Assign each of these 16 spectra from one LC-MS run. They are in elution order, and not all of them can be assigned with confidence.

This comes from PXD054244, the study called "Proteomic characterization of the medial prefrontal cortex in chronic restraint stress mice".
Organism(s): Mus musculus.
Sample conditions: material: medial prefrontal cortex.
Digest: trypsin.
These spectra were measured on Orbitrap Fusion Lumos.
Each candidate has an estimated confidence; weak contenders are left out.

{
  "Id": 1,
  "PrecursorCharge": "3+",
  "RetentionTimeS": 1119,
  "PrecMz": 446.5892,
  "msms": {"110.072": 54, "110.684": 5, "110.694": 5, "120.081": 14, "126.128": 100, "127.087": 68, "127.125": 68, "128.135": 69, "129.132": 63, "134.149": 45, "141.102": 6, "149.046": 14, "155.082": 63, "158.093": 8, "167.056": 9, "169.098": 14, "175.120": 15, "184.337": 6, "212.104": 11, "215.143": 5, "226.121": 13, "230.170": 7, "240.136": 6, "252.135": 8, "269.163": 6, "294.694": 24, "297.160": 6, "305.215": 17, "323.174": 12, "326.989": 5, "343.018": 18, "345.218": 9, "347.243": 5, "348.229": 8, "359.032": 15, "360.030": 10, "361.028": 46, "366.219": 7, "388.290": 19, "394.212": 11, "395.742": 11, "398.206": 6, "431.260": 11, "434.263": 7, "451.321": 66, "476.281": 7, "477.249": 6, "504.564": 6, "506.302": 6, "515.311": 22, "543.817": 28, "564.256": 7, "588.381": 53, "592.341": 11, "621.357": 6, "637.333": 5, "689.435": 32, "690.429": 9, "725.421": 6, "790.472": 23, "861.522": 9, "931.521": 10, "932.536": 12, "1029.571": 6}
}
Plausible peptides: no peptide assigned

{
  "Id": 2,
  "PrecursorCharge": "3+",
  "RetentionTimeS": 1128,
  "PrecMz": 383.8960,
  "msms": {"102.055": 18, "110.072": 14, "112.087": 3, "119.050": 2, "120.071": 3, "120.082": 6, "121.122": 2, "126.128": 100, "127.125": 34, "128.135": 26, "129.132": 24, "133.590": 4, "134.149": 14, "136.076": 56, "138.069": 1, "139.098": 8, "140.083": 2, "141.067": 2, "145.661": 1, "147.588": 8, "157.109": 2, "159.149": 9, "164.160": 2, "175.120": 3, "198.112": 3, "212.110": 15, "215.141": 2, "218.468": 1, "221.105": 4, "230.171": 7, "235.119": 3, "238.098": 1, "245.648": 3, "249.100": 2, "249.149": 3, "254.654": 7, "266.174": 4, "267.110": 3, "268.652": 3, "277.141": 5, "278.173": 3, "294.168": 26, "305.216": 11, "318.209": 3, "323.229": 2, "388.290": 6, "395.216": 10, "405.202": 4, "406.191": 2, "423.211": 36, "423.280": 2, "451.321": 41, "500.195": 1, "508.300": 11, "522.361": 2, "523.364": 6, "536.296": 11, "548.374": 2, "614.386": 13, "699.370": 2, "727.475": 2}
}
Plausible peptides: no reliable match

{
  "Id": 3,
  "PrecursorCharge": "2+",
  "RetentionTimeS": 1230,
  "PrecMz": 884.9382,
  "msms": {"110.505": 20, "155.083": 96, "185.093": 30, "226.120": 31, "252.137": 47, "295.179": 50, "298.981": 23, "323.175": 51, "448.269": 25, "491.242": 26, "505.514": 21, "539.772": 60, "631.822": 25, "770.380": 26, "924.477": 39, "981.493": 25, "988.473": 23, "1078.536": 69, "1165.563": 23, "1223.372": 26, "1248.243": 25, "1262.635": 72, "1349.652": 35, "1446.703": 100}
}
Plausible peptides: {"PGPAPSPSPGPGPGPGASER": "90%"}
Error: +4.4 ppm
Explained intensity: 83%
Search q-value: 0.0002
Protein's organism: Mus musculus
Ions assigned: y8 at 770.380, y10 at 924.477, y11 at 981.493, y11^2+ at 491.242, y12 at 1078.536, y12^2+ at 539.772, y13 at 1165.563, y14 at 1262.635, y14^2+ at 631.822, y15 at 1349.652, y16 at 1446.703, b2 at 155.083, b3 at 252.137, b4 at 323.175, a4 at 295.179, internal-PS at 185.093, internal-GPA at 226.120

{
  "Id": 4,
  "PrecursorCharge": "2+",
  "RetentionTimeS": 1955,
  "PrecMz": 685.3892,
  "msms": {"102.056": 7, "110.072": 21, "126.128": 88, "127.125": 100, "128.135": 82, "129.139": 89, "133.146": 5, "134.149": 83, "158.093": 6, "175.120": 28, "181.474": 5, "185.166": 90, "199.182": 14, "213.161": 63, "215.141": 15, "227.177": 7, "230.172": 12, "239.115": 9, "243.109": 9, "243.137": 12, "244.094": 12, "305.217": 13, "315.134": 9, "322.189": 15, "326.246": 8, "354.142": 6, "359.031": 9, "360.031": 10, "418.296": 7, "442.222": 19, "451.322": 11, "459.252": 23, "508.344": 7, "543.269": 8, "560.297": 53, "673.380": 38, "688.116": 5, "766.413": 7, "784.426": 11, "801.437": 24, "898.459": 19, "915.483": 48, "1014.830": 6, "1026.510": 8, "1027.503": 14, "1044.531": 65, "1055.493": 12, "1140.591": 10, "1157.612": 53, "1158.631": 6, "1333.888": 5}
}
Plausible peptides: {"VLLENQITHFR": "99%"}
Error: +9.1 ppm
Explained intensity: 54%
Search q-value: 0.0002
Protein's organism: Mus musculus
Ions assigned: y1 at 175.120, y2 at 322.189, y3 at 459.252, y4 at 560.297, y5 at 673.380, y6 at 801.437, y7 at 915.483, y8 at 1044.531, y9 at 1157.612, b2 at 213.161, b3 at 326.246, y1-NH3 at 158.093, y3-NH3 at 442.222, y4-NH3 at 543.269, y7-NH3 at 898.459, y8-H2O at 1026.510, y8-NH3 at 1027.503, y9-NH3 at 1140.591, a2 at 185.166, internal-LL-CO at 199.182, internal-IT at 215.141, internal-LL at 227.177, internal-TH at 239.115, internal-NQ at 243.109, internal-LE at 243.137, internal-EN at 244.094, Imm-E at 102.056, Imm-H at 110.072

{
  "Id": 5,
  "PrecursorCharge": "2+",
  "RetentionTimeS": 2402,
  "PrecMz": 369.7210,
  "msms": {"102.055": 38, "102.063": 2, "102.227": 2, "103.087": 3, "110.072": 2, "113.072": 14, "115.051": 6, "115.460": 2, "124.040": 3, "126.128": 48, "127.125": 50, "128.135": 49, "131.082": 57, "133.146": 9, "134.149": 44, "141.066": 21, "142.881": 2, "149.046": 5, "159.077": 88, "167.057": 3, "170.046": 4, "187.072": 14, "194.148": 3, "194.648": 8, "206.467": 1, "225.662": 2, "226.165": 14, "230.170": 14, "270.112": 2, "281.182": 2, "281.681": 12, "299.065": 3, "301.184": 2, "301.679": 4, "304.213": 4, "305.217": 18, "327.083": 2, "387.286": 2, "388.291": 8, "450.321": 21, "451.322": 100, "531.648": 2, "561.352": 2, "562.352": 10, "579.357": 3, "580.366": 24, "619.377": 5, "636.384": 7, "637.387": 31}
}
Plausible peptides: unknown

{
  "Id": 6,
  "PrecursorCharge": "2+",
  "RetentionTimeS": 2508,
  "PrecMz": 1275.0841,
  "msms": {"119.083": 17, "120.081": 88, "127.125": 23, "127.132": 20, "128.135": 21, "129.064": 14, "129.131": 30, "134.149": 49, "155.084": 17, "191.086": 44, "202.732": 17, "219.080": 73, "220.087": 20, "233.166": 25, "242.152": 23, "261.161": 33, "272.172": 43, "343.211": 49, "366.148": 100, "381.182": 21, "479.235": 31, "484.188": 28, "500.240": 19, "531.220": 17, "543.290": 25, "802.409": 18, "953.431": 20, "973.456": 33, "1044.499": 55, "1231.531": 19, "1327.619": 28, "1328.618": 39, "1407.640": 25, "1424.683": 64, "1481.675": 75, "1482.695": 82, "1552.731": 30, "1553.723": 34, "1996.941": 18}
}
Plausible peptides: {"SMFLQMGTTAGPPGEAGGGAGMAEAPR": "90%"}
Error: +1.1 ppm
Explained intensity: 67%
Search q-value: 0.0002
Protein's organism: Mus musculus
Ions assigned: y2 at 272.172, y3 at 343.211, y5 at 543.290, y11 at 973.456, y12 at 1044.499, y15 at 1327.619, y16 at 1424.683, y17 at 1481.675, y18 at 1552.731, b2 at 219.080, b3 at 366.148, b4 at 479.235, y16-NH3 at 1407.640, a2 at 191.086, internal-GP at 155.084, internal-FL-CO at 233.166, internal-LQ at 242.152, internal-FL at 261.161, Imm-F at 120.081, y15 13C at 1328.618, y18 13C at 1553.723

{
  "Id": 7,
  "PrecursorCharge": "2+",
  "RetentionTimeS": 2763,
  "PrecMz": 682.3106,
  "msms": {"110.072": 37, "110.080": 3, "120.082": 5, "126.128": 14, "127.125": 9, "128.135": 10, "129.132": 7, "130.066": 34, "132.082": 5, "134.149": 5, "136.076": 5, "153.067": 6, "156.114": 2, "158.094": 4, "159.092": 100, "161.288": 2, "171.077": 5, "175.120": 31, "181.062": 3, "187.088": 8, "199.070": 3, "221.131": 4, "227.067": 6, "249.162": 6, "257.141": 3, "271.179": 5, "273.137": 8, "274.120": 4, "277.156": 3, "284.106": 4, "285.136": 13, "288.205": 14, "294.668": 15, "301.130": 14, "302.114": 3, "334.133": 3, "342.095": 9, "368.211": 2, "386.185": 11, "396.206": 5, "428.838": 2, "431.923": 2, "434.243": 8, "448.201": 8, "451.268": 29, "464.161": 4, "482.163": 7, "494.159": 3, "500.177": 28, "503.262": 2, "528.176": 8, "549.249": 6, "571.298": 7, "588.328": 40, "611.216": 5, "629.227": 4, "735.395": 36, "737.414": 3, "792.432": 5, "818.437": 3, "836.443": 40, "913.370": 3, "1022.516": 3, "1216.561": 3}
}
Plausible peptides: {"Q(-nh3)DDWTFHYLR": "70%"}
Ions assigned: y1 at 175.120, y2 at 288.205, y3 at 451.268, y4 at 588.328, y5 at 735.395, y6 at 836.443, y7 at 1022.516, b2 at 227.067, b3 at 342.095, b4 at 528.176, b5 at 629.227, y1-NH3 at 158.094, y2-NH3 at 271.179, y3-NH3 at 434.243, y4-NH3 at 571.298, y6-H2O at 818.437, b5-H2O at 611.216, a2 at 199.070, a4 at 500.177, internal-YL-CO at 249.162, internal-FH-CO at 257.141, internal-HY-CO at 273.137, internal-DW-CO at 274.120, internal-YL at 277.156, internal-FH at 285.136, internal-HY at 301.130, internal-DW at 302.114, internal-TFH at 386.185, internal-FHY at 448.201, internal-TFHY at 549.249, Imm-H at 110.072, Imm-F at 120.082, Imm-Y at 136.076, Imm-W at 159.092

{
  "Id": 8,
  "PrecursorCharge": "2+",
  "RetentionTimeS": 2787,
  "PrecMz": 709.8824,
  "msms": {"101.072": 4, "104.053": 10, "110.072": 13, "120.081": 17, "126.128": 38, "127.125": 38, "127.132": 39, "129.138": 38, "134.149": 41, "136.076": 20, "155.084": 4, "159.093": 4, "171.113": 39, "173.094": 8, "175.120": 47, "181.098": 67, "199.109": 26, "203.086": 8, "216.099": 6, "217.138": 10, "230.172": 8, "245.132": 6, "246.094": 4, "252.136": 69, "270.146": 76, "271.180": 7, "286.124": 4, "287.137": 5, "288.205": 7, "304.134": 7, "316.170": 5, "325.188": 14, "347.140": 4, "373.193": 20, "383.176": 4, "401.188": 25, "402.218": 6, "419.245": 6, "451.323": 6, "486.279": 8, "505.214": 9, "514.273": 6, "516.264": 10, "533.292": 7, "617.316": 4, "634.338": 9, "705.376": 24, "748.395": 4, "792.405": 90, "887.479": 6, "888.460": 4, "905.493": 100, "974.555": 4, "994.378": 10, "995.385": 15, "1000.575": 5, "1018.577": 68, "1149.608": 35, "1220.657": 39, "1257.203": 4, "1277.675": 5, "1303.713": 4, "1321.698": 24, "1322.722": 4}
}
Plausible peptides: {"PTAMLLSATNMLR": "99%"}
Error: +5.7 ppm
Explained intensity: 73%
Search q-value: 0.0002
Protein's organism: Mus musculus
Ions assigned: y1 at 175.120, y2 at 288.205, y3 at 419.245, y4 at 533.292, y5 at 634.338, y6 at 705.376, y7 at 792.405, y8 at 905.493, y9 at 1018.577, y10 at 1149.608, y11 at 1220.657, y12 at 1321.698, b2 at 199.109, b3 at 270.146, b4 at 401.188, b5 at 514.273, y2-NH3 at 271.180, y3-NH3 at 402.218, y4-NH3 at 516.264, y5-NH3 at 617.316, y8-H2O at 887.479, y8-NH3 at 888.460, y9-H2O at 1000.575, b2-H2O at 181.098, b3-H2O at 252.136, b4-H2O at 383.176, a2 at 171.113, a4 at 373.193, a5 at 486.279, internal-TA-H2O at 155.084, internal-TA at 173.094, internal-AM at 203.086, internal-TN at 216.099, internal-ML-CO at 217.138, internal-ML at 245.132, internal-NM at 246.094, internal-TAM-H2O at 286.124, internal-ATN at 287.137, internal-TAM at 304.134, internal-AML at 316.170, internal-TNM at 347.140, Imm-M at 104.053

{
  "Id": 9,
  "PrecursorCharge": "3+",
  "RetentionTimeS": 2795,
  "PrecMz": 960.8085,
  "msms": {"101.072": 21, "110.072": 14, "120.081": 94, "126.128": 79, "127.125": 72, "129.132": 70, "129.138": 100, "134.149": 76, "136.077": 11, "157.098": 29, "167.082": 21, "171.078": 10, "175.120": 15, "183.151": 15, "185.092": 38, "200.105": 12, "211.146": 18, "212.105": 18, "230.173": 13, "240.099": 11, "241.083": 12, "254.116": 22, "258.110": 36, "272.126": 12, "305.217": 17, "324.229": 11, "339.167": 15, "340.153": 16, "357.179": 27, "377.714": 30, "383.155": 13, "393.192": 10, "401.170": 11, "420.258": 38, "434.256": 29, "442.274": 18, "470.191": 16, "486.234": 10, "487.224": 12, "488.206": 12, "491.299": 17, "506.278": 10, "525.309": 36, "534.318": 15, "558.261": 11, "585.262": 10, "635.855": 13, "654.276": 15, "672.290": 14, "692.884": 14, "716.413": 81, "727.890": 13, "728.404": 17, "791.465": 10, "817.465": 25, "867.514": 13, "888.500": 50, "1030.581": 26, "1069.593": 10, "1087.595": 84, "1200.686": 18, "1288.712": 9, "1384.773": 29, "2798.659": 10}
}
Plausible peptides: {"QEVFAYSPSPSSESPSLGAAATPIIMSR": "90%"}
Error: +0.9 ppm
Explained intensity: 52%
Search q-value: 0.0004
Protein's organism: Mus musculus
Ions assigned: y1 at 175.120, y3 at 393.192, y4 at 506.278, y6 at 716.413, y7 at 817.465, y8 at 888.500, y10 at 1030.581, y11 at 1087.595, y12 at 1200.686, y14 at 1384.773, y14^2+ at 692.884, b2 at 258.110, b3 at 357.179, y11-H2O at 1069.593, y13-NH3^2+ at 635.855, y15-NH3^2+ at 727.890, b2-H2O at 240.099, b2-NH3 at 241.083, b3-H2O at 339.167, b3-NH3 at 340.153, b4-H2O at 486.234, b4-NH3 at 487.224, b5-NH3 at 558.261, a1 at 101.072, internal-SP-CO at 157.098, internal-SP-H2O at 167.082, internal-PI-CO at 183.151, internal-SP at 185.092, internal-GAA at 200.105, internal-PI at 211.146, internal-SPS-H2O at 254.116, internal-SPS at 272.126, internal-PII at 324.229, internal-PSSE at 401.170, Imm-F at 120.081, Imm-Y at 136.077

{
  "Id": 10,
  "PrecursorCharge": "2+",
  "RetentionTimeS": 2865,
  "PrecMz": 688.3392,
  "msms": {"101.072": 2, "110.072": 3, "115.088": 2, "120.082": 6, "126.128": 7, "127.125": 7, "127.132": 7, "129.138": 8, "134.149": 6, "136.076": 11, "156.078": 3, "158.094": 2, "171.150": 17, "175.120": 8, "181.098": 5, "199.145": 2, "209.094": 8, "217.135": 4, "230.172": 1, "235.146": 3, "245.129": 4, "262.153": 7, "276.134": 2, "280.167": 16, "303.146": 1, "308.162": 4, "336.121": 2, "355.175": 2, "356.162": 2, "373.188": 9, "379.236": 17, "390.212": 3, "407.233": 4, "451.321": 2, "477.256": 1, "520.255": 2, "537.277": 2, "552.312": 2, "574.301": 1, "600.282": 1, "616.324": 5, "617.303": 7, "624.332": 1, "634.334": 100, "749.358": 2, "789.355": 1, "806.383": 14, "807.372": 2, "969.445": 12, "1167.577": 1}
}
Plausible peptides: {"Q(-nh3)PVVYGDPFQSR": "75%"}
Ions assigned: y1 at 175.120, y2 at 262.153, y3 at 390.212, y4 at 537.277, y5 at 634.334, y6 at 749.358, y7 at 806.383, y8 at 969.445, y10 at 1167.577, b2 at 209.094, b3 at 308.162, b4 at 407.233, y1-NH3 at 158.094, y2-NH3 at 245.129, y3-NH3 at 373.188, y4-NH3 at 520.255, y5-H2O at 616.324, y5-NH3 at 617.303, y7-NH3 at 789.355, a2 at 181.098, a3 at 280.167, a4 at 379.236, internal-VV-CO at 171.150, internal-VV at 199.145, internal-FQ at 276.134, internal-YGD at 336.121, Imm-Q at 101.072, Imm-F at 120.082, Imm-Y at 136.076

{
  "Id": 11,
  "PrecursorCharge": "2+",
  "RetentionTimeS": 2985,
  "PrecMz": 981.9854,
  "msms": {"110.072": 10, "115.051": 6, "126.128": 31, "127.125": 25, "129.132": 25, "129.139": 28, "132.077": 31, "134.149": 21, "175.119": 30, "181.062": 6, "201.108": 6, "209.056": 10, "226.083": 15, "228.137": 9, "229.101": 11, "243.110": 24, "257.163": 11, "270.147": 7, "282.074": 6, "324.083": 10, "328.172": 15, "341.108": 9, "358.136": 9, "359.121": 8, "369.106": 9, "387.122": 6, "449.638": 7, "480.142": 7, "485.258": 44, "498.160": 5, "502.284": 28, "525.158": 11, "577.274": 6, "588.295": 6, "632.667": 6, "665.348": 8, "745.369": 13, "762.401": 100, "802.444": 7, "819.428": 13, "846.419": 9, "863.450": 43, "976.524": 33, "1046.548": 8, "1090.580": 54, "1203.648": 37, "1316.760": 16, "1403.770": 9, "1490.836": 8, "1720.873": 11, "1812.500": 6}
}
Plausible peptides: {"NQDDSSLLNLTPYPMVR": "99%"}
Error: +2.3 ppm
Explained intensity: 64%
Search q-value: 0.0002
Protein's organism: Mus musculus
Ions assigned: y1 at 175.119, y4 at 502.284, y5 at 665.348, y6 at 762.401, y7 at 863.450, y8 at 976.524, y9 at 1090.580, y10 at 1203.648, y11 at 1316.760, y12 at 1403.770, y13 at 1490.836, y15 at 1720.873, b2 at 243.110, b3 at 358.136, y2-NH3 at 257.163, y4-NH3 at 485.258, y6-NH3 at 745.369, y7-NH3 at 846.419, b2-NH3 at 226.083, b3-NH3 at 341.108, internal-PM-CO at 201.108, internal-LN at 228.137, internal-PM at 229.101, internal-PMV at 328.172, internal-QDD at 359.121

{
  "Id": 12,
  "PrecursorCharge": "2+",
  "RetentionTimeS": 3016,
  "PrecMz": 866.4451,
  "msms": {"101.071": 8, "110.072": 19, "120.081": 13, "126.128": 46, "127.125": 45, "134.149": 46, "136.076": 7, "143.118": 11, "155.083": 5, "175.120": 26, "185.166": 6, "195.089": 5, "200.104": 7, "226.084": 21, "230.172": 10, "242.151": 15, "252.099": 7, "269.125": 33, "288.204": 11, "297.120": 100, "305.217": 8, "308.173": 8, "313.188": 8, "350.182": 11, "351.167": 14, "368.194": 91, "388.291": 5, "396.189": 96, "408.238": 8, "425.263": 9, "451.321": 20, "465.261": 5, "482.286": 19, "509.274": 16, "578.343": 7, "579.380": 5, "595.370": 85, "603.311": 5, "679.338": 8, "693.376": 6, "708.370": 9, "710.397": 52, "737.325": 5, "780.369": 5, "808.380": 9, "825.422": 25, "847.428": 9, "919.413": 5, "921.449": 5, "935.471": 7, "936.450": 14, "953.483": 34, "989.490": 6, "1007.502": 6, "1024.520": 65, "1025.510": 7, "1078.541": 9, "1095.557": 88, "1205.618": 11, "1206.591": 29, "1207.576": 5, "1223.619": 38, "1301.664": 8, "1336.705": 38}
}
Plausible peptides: {"Q(-nh3)NAVLQAAQDDLGHLR": "60%", "QN(-nh3)AVLQAAQDDLGHLR": "15%"}
Ions assigned (first sequence): y1 at 175.120, y2 at 288.204, y3 at 425.263, y4 at 482.286, y5 at 595.370, y6 at 710.397, y7 at 825.422, y8 at 953.483, y9 at 1024.520, y10 at 1095.557, y11 at 1223.619, y12 at 1336.705, b2 at 226.084, b3 at 297.120, b4 at 396.189, b5 at 509.274, b7 at 708.370, y3-NH3 at 408.238, y4-NH3 at 465.261, y5-NH3 at 578.343, y6-NH3 at 693.376, y8-H2O at 935.471, y8-NH3 at 936.450, y9-NH3 at 1007.502, y10-NH3 at 1078.541, y11-H2O at 1205.618, y11-NH3 at 1206.591, y11-H2O^2+ at 603.311, a3 at 269.125, a4 at 368.194, internal-GH at 195.089, internal-QA at 200.104, internal-LQ at 242.151, internal-LGH at 308.173, internal-LQA at 313.188, Imm-Q at 101.071, Imm-H at 110.072

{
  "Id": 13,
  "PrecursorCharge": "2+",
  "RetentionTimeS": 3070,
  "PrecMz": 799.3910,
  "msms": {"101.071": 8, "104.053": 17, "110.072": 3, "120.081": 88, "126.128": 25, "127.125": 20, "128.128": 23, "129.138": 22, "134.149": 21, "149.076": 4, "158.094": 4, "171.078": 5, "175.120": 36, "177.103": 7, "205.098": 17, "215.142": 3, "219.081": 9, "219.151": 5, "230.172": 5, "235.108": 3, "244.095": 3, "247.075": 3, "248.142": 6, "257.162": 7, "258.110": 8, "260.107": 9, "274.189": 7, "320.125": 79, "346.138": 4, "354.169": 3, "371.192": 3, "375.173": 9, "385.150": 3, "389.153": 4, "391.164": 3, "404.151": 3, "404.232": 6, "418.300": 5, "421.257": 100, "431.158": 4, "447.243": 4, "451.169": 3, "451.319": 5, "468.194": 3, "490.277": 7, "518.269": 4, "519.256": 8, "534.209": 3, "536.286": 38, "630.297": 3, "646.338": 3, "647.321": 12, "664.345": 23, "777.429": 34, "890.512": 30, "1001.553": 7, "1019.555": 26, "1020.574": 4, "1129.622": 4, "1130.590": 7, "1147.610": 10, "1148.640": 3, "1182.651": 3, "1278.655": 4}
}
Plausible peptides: {"FGDMQEIIQN(deam)FVR": "99%"}
Error: +4.3 ppm
Explained intensity: 74%
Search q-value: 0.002
Ions assigned: y1 at 175.120, y2 at 274.189, y3 at 421.257, y4 at 536.286, y5 at 664.345, y6 at 777.429, y7 at 890.512, y8 at 1019.555, y9 at 1147.610, y10 at 1278.655, b2 at 205.098, b3 at 320.125, b4 at 451.169, y1-NH3 at 158.094, y2-NH3 at 257.162, y3-NH3 at 404.232, y4-NH3 at 519.256, y5-NH3 at 647.321, y8-H2O at 1001.553, y9-NH3 at 1130.590, a2 at 177.103, internal-DM-CO at 219.081, internal-QN(deam) at 244.095, internal-DM at 247.075, internal-QE at 258.110, internal-MQ at 260.107, internal-QEI at 371.192, internal-MQE at 389.153, internal-QN(deam)F at 391.164, Imm-Q at 101.071, Imm-M at 104.053, Imm-F at 120.081

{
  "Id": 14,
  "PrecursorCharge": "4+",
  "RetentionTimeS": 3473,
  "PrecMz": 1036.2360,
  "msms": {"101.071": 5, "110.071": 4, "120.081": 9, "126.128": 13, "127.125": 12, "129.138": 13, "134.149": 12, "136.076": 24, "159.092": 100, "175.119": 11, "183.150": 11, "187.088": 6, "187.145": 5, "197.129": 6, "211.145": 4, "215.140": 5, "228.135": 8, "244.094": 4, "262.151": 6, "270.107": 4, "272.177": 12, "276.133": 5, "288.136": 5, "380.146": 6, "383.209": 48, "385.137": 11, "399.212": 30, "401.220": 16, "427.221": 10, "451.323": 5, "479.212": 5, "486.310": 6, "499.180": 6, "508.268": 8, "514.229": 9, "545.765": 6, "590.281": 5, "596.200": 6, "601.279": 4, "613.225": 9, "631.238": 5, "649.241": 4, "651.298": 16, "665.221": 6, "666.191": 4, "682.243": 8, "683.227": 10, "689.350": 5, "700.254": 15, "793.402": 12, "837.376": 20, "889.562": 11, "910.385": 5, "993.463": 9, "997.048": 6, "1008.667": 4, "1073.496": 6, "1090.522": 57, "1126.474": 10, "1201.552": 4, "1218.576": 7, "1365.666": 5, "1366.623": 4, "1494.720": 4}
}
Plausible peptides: {"LTWIPGDDNNSPITDYVVQFEEDQFQPGVWHDHSR": "90%"}
Error: +6.5 ppm
Explained intensity: 71%
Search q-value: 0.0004
Protein's organism: Mus musculus
Ions assigned: y1 at 175.119, y2 at 262.151, y3 at 399.212, y5 at 651.298, y6 at 837.376, y8 at 993.463, y9 at 1090.522, y9^2+ at 545.765, y10 at 1218.576, y11 at 1365.666, b2 at 215.140, b3 at 401.220, y9-NH3 at 1073.496, y10-NH3 at 1201.552, y10-NH3^2+ at 601.279, b2-H2O at 197.129, b3-H2O at 383.209, a2 at 187.145, internal-IP-CO at 183.150, internal-IP at 211.145, internal-VQ at 228.135, internal-DQ at 244.094, internal-PGD at 270.107, internal-QF at 276.133, internal-TW at 288.136, internal-TDY at 380.146, internal-PGDD at 385.137, internal-PITD at 427.221, internal-TDYV at 479.212, internal-PGDDN at 499.180, internal-PITDY at 590.281, internal-PGDDNN at 613.225, internal-PITDYV at 689.350, Imm-Q at 101.071, Imm-H at 110.071, Imm-F at 120.081, Imm-Y at 136.076, Imm-W at 159.092

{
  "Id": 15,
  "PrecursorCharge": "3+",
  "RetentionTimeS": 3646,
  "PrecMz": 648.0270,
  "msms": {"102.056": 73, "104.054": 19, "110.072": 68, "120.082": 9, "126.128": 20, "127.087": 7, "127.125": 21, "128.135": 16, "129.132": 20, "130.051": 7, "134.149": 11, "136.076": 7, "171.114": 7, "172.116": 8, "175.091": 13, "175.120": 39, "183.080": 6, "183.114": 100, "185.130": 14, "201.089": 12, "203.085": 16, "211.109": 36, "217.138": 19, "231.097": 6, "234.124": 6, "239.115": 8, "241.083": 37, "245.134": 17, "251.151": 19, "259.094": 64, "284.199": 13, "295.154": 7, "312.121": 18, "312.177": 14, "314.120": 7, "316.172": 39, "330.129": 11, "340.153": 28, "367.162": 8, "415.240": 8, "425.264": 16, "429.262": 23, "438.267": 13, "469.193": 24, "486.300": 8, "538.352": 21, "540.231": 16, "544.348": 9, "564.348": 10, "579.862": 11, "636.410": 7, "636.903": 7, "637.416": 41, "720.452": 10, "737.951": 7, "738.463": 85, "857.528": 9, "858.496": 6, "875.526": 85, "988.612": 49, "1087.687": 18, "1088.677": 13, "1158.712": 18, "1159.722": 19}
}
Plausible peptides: {"Q(-nh3)VEEAMLAVLHTVLLHR": "70%"}
Ions assigned: y1 at 175.120, y2 at 312.177, y3 at 425.264, y4 at 538.352, y5 at 637.416, y6 at 738.463, y7 at 875.526, y7^2+ at 438.267, y8 at 988.612, y9 at 1087.687, y9^2+ at 544.348, y10 at 1158.712, y10^2+ at 579.862, y11^2+ at 636.410, b2 at 211.109, b3 at 340.153, b4 at 469.193, b5 at 540.231, y2-NH3 at 295.154, y6-H2O at 720.452, y7-H2O at 857.528, y7-NH3 at 858.496, y7-H2O^2+ at 429.262, y8-NH3^2+ at 486.300, a2 at 183.114, internal-AV at 171.114, internal-AM-CO at 175.091, internal-LA at 185.130, internal-EA at 201.089, internal-AM at 203.085, internal-ML-CO at 217.138, internal-EE-CO at 231.097, internal-HT at 239.115, internal-EE-H2O at 241.083, internal-ML at 245.134, internal-LH at 251.151, internal-EE at 259.094, internal-LAV at 284.199, internal-EEA-H2O at 312.121, internal-AML at 316.172, internal-EEA at 330.129, internal-MLAV at 415.240, Imm-E at 102.056, Imm-M at 104.054, Imm-H at 110.072, y10 13C at 1159.722

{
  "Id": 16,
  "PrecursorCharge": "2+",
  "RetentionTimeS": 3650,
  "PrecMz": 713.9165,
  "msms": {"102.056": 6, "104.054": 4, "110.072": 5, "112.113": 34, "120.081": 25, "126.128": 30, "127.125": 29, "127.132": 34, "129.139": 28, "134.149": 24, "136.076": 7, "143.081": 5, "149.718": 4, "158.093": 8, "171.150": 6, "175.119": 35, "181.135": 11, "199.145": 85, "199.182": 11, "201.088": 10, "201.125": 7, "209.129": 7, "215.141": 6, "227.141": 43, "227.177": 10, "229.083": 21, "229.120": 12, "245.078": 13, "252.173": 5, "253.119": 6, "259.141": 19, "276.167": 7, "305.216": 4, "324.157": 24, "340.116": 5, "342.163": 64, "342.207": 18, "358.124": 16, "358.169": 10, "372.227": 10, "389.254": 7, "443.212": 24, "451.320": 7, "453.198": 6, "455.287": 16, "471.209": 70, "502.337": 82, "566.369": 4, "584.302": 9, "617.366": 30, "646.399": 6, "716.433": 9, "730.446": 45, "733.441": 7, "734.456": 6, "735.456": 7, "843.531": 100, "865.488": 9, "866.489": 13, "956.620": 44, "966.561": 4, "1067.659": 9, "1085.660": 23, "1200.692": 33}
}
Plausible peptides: {"(+26)-LSDEILIDILTR": "85%"}
Error: +7.4 ppm
Explained intensity: 70%
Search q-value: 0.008
Protein's organism: Mus musculus
Ions assigned: y1 at 175.119, y2 at 276.167, y3 at 389.254, y4 at 502.337, y5 at 617.366, y6 at 730.446, y7 at 843.531, y8 at 956.620, y9 at 1085.660, y10 at 1200.692, b2 at 227.141, b3 at 342.163, b4 at 471.209, b5 at 584.302, y1-NH3 at 158.093, y2-NH3 at 259.141, y3-NH3 at 372.227, y9-H2O at 1067.659, b2-H2O at 209.129, b3-H2O at 324.157, b4-H2O at 453.198, a1 at 112.113, a2 at 199.145, a4 at 443.212, internal-IL-CO at 199.182, internal-ID-CO at 201.125, internal-LT at 215.141, internal-IL at 227.177, internal-ID at 229.120, internal-DE at 245.078, internal-ILID at 455.287, Imm-E at 102.056